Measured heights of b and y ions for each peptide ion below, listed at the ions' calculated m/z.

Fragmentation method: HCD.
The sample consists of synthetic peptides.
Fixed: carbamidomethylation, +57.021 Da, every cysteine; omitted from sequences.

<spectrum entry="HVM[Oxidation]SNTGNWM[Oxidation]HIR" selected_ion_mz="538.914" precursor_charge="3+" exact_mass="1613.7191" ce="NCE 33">
<productMz>175.119 213.135 237.135 286.652 288.203 293.126 343.650 379.692 384.170 425.262 436.713 465.224 471.202 522.222 572.297 572.769 585.245 686.293 743.314 758.377 857.357 872.420 929.441 1030.489</productMz>
<int>100 20 79 6 47 10 33 15 16 93 5 8 6 12 51 7 23 8 21 35 37 21 19 9</int>
<label>"y1" "y3^2" "b2" "y4^2" "y2" "b5^2" "b6^2" "y5^2" "b3" "y3" "y6^2" "y7^2" "b4" "b9^2" "y4" "y9^2" "b5" "b6" "b7" "y5" "b8" "y6" "y7" "y8"</label>
</spectrum>

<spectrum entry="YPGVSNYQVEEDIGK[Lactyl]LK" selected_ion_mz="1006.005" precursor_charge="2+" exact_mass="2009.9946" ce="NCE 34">
<productMz>147.113 260.197 261.123 318.145 417.213 460.313 517.334 618.288 630.419 745.445 874.488 924.473 1003.531 1102.599 1230.658 1393.721 1507.764 1594.796</productMz>
<int>43 61 28 81 31 31 100 35 75 38 34 25 92 61 40 28 22 45</int>
<label>"y1" "y2" "b2" "b3" "b4" "y3" "y4" "b6" "y5" "y6" "y7" "y16^2" "y8" "y9" "y10" "y11" "y12" "y13"</label>
</spectrum>

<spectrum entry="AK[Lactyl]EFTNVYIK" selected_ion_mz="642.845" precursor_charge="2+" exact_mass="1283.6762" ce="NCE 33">
<productMz>147.113 260.197 272.160 401.203 423.260 522.329 548.271 607.327 636.372 649.319 737.419 763.362 862.430 884.488 1013.530 1025.494 1213.646</productMz>
<int>23 17 70 26 41 11 1 4 11 1 26 2 5 59 100 1 2</int>
<label>"y1" "y2" "b2" "b3" "y3" "y4" "b4" "y9^2" "y5" "b5" "y6" "b6" "b7" "y7" "y8" "b8" "y9"</label>
</spectrum>